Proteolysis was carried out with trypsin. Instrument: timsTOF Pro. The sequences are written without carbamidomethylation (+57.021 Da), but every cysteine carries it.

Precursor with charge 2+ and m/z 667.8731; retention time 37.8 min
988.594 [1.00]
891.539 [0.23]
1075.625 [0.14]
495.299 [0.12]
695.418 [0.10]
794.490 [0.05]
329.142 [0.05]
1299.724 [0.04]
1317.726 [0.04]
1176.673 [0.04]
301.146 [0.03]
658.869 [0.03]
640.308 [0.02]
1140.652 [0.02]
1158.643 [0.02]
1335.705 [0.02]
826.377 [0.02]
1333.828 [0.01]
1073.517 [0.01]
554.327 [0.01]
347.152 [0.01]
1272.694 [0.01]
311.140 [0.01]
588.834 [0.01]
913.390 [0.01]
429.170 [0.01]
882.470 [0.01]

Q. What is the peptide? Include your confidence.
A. {"SATSPPVFIIFR": "confident, 99%"}

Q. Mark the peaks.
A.
695.418 y5
794.490 y6
891.539 y7
988.594 y8
1075.625 y9
1176.673 y10
588.834 y10++
347.152 b4
329.142 b4-H2O
882.470 b9-H2O
658.869 p-H2O++
554.327 internal-PPVFI

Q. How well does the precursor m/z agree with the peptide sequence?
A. A theoretical m/z of 667.8770 puts the error at -5.8 ppm.

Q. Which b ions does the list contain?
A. b4.

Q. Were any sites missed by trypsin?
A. No missed cleavages.

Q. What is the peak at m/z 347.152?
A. m/z 347.152: b4, the first 4 residues (SATS), charge 1+.